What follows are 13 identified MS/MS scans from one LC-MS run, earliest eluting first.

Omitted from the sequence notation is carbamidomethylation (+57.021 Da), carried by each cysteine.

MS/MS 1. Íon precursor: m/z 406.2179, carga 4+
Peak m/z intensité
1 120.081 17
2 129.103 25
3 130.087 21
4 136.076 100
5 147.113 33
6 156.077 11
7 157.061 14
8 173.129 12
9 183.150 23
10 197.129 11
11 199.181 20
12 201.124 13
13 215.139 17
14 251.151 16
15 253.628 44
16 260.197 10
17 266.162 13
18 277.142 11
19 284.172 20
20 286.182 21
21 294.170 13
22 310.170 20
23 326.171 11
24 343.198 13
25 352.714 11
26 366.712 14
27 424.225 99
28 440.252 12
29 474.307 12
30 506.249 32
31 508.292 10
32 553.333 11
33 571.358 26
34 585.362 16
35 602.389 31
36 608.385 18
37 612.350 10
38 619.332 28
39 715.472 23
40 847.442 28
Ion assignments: 136.076 = Imm-Y; 424.225 = b7^2; 253.628 = b4^2; 147.113 = y1; 506.249 = b4; 619.332 = b5; 847.442 = b7; 129.103 = y1-H2O; 130.087 = y1-NH3; 284.172 = y2; 310.170 = b5^2; 251.151 = internal LH; 366.712 = b6^2; 294.170 = b2; 266.162 = y2-H2O; 326.171 = internal PDL; 277.142 = b2-NH3; 508.292 = y4-NH3; 612.350 = y5
Assignment: HRPDLLDYSQLHK
P(correct): 99%

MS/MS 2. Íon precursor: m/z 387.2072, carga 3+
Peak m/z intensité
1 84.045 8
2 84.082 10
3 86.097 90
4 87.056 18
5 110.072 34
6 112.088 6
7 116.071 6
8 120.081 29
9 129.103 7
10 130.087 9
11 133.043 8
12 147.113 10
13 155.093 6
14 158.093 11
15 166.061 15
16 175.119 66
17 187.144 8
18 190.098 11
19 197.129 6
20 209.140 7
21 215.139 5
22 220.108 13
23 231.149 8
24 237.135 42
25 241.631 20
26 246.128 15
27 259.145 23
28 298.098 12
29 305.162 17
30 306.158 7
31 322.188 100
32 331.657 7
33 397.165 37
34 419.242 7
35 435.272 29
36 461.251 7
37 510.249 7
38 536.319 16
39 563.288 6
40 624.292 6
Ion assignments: 322.188 = y2; 86.097 = Imm-L/I; 175.119 = y1; 237.135 = b2; 397.165 = b3; 110.072 = Imm-H; 435.272 = y3; 120.081 = Imm-F; 87.056 = Imm-N; 305.162 = y2-NH3; 536.319 = y4; 298.098 = internal HC; 158.093 = y1-NH3; 187.144 = internal TL-CO; 133.043 = Imm-C(cam); 510.249 = b4; 209.140 = a2; 112.088 = Imm-R-NH3; 624.292 = b5; 197.129 = internal TL-H2O; 215.139 = internal TL
Assignment: VHCLNTLFR
P(correct): 99%

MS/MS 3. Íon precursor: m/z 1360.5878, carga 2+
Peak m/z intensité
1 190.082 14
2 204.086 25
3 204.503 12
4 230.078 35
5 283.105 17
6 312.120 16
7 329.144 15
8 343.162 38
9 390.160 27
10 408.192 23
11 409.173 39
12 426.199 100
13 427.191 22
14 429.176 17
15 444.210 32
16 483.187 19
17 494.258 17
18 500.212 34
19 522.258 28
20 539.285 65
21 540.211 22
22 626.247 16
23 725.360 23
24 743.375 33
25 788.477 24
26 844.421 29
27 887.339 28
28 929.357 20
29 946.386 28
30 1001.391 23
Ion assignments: 426.199 = b4-H2O; 539.285 = b5-H2O; 343.162 = b3; 230.078 = b2; 500.212 = y5-H2O; 743.375 = b6; 444.210 = b4; 844.421 = b7; 946.386 = y9; 390.160 = y4; 725.360 = b6-H2O; 929.357 = y9-NH3; 429.176 = internal QEGN; 329.144 = internal QEA; 190.082 = y2
Assignment: DNLTLWTSDVGAEDQEQEGNQEAGN
P(correct): 90%

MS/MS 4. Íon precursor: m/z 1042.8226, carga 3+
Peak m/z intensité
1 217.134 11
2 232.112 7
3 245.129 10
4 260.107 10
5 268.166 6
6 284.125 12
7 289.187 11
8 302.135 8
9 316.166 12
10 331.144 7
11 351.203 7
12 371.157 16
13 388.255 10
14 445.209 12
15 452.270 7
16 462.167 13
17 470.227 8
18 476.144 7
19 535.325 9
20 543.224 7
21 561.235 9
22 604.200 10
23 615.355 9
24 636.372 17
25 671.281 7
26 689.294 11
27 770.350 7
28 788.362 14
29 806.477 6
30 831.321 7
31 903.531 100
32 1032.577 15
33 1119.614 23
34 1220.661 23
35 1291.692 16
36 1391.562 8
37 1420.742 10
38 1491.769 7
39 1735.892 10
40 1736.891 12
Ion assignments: 903.531 = y9; 1220.661 = y12; 1119.614 = y11; 636.372 = y6; 371.157 = internal SEPG; 1291.692 = y13; 1032.577 = y10; 788.362 = b8; 462.167 = b4; 445.209 = internal PFAE; 1736.891 = y17 13C; 284.125 = b3-H2O; 316.166 = internal PFA; 689.294 = b7; 217.134 = internal PF-CO; 289.187 = y3; 260.107 = internal VC; 388.255 = y4; 1420.742 = y14; 1735.892 = y17; 245.129 = internal PF; 615.355 = internal PGITFV; 535.325 = y5; 561.235 = b5; 1391.562 = b13; 302.135 = b3; 1491.769 = y15; 476.144 = internal CAED; 671.281 = b7-H2O; 232.112 = internal VC-CO; 770.350 = b8-H2O; 452.270 = y9^2; 543.224 = b5-H2O; 331.144 = internal CVA; 806.477 = y8; 268.166 = y5^2
Assignment: DSVCVAGVCAEDQPFAEATSEPGITFVAAK
P(correct): 99%

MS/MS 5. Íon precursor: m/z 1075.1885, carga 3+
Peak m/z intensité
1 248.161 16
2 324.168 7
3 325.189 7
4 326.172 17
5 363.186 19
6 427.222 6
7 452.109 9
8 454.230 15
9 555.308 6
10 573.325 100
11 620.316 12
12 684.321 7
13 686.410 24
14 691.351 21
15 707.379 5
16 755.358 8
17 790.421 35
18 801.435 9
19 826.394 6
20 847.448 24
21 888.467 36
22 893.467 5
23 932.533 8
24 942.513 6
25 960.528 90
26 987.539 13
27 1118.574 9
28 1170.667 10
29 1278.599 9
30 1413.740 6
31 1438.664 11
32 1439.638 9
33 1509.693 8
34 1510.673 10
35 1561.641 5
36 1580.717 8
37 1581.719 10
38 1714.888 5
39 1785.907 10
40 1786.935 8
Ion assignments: 573.325 = y5; 960.528 = b11; 888.467 = y8; 790.421 = b9; 686.410 = y6; 847.448 = b10; 691.351 = b8; 363.186 = y3; 326.172 = internal DLP; 248.161 = y2; 454.230 = internal PLNE; 987.539 = y9; 620.316 = b7; 1170.667 = b13; 1785.907 = b19; 1581.719 = y14 13C; 1118.574 = y10; 801.435 = y7; 1278.599 = y11; 452.109 = internal CCM; 932.533 = a11; 1580.717 = y14; 1509.693 = y13; 684.321 = internal PLNETE; 325.189 = internal PLN; 324.168 = b3; 1413.740 = b15; 942.513 = b11-H2O; 427.222 = internal PIDT; 555.308 = y5-H2O; 707.379 = b15^2; 1714.888 = b18; 893.467 = b19^2
Assignment: HVSPAGAAVGLPLNETEAACCMVSDLPIDTK
P(correct): 99%

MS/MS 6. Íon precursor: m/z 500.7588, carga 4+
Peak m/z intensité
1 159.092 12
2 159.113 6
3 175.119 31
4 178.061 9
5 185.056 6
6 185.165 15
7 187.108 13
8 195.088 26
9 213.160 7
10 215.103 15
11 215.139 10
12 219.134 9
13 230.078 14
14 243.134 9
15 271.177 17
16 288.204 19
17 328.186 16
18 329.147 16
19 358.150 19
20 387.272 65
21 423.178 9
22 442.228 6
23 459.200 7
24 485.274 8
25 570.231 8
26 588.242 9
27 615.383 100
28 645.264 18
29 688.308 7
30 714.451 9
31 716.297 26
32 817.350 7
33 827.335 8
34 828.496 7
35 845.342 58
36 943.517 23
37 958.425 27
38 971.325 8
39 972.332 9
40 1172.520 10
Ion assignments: 615.383 = y5; 387.272 = y3; 845.342 = b8; 175.119 = y1; 958.425 = b9; 195.088 = b2; 716.297 = b7; 943.517 = y8; 358.150 = b3; 288.204 = y2; 645.264 = b6; 271.177 = y2-NH3; 328.186 = internal LVD; 329.147 = internal VDN; 185.165 = internal LV-CO; 215.103 = internal VD; 230.078 = internal DN; 187.108 = internal VD-CO; 215.139 = internal EL-CO; 1172.520 = b11; 423.178 = b8^2; 243.134 = internal EL; 714.451 = y6; 588.242 = b5; 485.274 = y4-NH3; 570.231 = b5-H2O; 827.335 = b8-H2O; 688.308 = a7; 817.350 = a8; 459.200 = b4; 828.496 = y7; 213.160 = internal LV; 442.228 = internal LVDN
Assignment: GHYTEGAELVDNVLDVIR
P(correct): 99%

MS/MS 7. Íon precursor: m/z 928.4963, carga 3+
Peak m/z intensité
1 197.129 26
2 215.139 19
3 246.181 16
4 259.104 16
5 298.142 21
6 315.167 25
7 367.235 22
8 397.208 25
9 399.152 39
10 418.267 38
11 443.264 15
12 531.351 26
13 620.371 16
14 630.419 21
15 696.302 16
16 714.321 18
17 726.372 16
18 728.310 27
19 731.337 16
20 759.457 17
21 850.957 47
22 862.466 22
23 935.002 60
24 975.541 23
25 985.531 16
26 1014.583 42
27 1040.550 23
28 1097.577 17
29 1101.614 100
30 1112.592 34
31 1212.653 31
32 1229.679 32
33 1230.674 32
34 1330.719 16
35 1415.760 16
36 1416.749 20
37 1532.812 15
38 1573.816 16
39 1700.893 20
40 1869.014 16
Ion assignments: 1101.614 = y11; 1014.583 = y10; 418.267 = y4; 1230.674 = y12 13C; 1229.679 = y12; 1212.653 = y12-NH3; 197.129 = internal PV; 531.351 = y5; 315.167 = b3; 397.208 = internal PAEV; 1040.550 = b10; 367.235 = internal PVIG; 298.142 = b3-NH3; 630.419 = y6; 215.139 = internal IT; 714.321 = b7-NH3; 759.457 = y7; 1097.577 = b11; 1415.760 = y13; 731.337 = b7; 246.181 = y2; 259.104 = internal SNG; 1573.816 = y15
Assignment: LSNGVEMPVIGLGTWQSSPAEVITAVK
P(correct): 99%

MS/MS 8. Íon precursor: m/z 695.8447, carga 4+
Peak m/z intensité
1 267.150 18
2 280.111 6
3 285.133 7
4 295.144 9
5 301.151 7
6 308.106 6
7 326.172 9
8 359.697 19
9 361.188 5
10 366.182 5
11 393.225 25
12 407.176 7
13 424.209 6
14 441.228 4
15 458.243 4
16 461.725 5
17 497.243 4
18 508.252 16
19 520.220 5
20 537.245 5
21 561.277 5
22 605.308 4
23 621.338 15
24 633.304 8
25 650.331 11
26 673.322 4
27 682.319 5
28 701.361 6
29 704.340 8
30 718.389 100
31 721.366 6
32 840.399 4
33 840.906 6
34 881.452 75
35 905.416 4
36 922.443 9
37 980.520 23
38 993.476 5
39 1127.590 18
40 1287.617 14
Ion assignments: 718.389 = y6; 881.452 = y7; 393.225 = y3; 980.520 = y8; 359.697 = y6^2; 267.150 = a2; 1127.590 = y9; 508.252 = y4; 621.338 = y5; 1287.617 = y10; 650.331 = b6; 295.144 = b2; 922.443 = b10; 326.172 = internal PLD; 633.304 = b6-NH3; 704.340 = b7-NH3; 407.176 = internal CFV; 301.151 = internal AGAT; 280.111 = internal CF-CO; 308.106 = internal CF; 721.366 = b7; 701.361 = y6-NH3; 520.220 = b5-NH3; 993.476 = b11; 366.182 = b3; 537.245 = b5; 441.228 = y7^2; 905.416 = b10-NH3
Assignment: FFAGNLASGGAAGATSLCFVYPLDFAR
P(correct): 99%

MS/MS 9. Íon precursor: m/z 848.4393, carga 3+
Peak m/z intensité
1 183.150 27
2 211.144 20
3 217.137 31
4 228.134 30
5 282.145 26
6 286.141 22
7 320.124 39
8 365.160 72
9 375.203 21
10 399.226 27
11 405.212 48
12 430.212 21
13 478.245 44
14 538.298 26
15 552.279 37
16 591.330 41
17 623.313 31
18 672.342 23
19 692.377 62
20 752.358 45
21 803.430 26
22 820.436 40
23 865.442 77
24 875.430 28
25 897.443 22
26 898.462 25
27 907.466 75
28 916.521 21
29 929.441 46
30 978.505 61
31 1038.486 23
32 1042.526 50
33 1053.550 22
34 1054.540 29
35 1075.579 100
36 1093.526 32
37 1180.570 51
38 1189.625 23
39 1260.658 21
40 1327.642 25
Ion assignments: 1075.579 = y10; 865.442 = y8; 1042.526 = b9; 405.212 = y4; 929.441 = b8; 752.358 = y7; 552.279 = y5; 217.137 = a2; 623.313 = y6; 538.298 = y10^2; 1189.625 = y11; 672.342 = b6; 430.212 = b4; 1260.658 = y12
Assignment: IMGQLEEQLLQANPILEAFGNSK
P(correct): 90%

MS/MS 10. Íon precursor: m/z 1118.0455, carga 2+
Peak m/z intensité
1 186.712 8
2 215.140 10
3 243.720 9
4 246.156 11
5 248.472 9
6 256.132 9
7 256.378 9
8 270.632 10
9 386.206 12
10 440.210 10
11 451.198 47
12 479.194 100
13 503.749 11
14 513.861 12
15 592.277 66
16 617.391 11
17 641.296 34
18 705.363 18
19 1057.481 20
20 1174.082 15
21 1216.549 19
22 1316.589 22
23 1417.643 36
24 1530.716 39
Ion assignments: 479.194 = b4; 592.277 = b5; 451.198 = a4; 1530.716 = y14; 1417.643 = y13; 641.296 = y5; 1316.589 = y12; 1057.481 = y9; 705.363 = b6; 246.156 = y2; 215.140 = internal LT
Assignment: (pyro)-QFGYLILTTSAGIMDHEEAR
P(correct): 90%

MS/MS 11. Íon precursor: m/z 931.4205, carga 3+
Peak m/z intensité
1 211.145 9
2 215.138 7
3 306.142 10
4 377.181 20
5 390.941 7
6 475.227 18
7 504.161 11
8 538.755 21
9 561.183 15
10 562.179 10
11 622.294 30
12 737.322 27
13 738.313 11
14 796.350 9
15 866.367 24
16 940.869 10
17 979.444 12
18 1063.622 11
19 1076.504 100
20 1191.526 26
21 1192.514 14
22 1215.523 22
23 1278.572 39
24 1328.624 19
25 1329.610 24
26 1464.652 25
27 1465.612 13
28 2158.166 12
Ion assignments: 1076.504 = y9; 1278.572 = y11; 622.294 = y5; 737.322 = y6; 1191.526 = y10; 1464.652 = y12; 866.367 = y7; 1215.523 = b11; 538.755 = y9^2; 377.181 = b4-H2O; 1328.624 = b12; 475.227 = y4; 979.444 = y8; 504.161 = internal PMCD; 306.142 = b3-H2O; 211.145 = internal PL
Assignment: EPPAFGPMCDLLWSDPLEDFGNER
P(correct): 90%

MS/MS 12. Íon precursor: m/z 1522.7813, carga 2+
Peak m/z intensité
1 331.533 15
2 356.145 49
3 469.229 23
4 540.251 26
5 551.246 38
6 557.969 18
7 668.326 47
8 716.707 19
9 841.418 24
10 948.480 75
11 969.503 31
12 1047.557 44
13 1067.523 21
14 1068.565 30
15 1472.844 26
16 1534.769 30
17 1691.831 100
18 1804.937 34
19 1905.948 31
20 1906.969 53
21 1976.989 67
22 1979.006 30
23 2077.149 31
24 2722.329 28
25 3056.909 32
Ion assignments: 1691.831 = y17; 948.480 = y9; 1976.989 = y20; 356.145 = internal PEE; 668.326 = internal PEEIAQ; 1047.557 = y10; 551.246 = y5; 1804.937 = y18; 1905.948 = y19; 969.503 = b9; 1068.565 = b10; 841.418 = b8; 469.229 = internal PEEI
Assignment: VTTPEEIAQVATISANGDTVVGNLISDAMK
P(correct): 90%

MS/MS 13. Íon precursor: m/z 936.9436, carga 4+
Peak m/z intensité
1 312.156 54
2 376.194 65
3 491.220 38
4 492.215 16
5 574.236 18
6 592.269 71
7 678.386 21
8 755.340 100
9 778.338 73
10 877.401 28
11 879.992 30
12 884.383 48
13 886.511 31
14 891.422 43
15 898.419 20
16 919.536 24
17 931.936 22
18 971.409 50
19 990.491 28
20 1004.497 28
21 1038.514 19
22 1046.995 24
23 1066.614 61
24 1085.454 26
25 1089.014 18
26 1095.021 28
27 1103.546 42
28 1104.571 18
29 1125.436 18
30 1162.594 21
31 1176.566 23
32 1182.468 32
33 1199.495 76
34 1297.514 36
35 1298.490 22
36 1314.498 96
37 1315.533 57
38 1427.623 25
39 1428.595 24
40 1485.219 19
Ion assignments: 755.340 = y6; 1314.498 = y12; 1199.495 = y11; 592.269 = y5; 376.194 = y3; 312.156 = internal PVD; 971.409 = y8; 884.383 = y7; 491.220 = y4; 1297.514 = y12-NH3; 1182.468 = y11-NH3; 1085.454 = y9; 1427.623 = y13; 898.419 = b9-H2O; 1125.436 = y10-NH3; 574.236 = internal PVDMM
Assignment: AGTPVDMMIDAIVPHLEEGDIIIDGGNSEYTDSNR
P(correct): 90%

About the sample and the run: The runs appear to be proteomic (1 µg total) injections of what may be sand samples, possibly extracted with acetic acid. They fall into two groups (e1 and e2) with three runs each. Proteins were cut into peptides with trypsin. Fragmented using HCD.